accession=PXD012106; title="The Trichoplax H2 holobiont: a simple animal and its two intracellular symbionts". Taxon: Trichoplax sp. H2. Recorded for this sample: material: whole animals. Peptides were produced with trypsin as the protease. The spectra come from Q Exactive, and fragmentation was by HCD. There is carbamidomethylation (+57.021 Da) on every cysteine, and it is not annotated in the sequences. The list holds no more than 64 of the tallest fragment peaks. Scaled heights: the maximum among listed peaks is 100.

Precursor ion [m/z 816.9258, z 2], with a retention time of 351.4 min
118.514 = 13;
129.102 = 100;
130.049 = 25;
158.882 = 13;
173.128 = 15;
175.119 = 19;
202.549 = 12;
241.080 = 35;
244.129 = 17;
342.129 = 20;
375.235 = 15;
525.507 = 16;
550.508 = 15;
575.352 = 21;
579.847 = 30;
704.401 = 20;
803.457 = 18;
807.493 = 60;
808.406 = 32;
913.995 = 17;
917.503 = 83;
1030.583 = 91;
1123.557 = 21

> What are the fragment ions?
1030.583 -> y9, 917.503 -> y8, 241.080 -> b2-H2O, 808.406 -> p-NH3²⁺, 579.847 -> y10²⁺, 130.049 -> b1, 575.352 -> y5, 342.129 -> b3-H2O, 704.401 -> y6, 175.119 -> y1, 803.457 -> y7, 244.129 -> internal-DK, 375.235 -> y3

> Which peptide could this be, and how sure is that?
[+42.0106]-SETDKLNVESIISR
Posterior probability: 99%

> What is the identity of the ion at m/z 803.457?
The ion y7 gives the peak at m/z 803.457; it corresponds to the last 7 residues (VESIISR), charge 1+.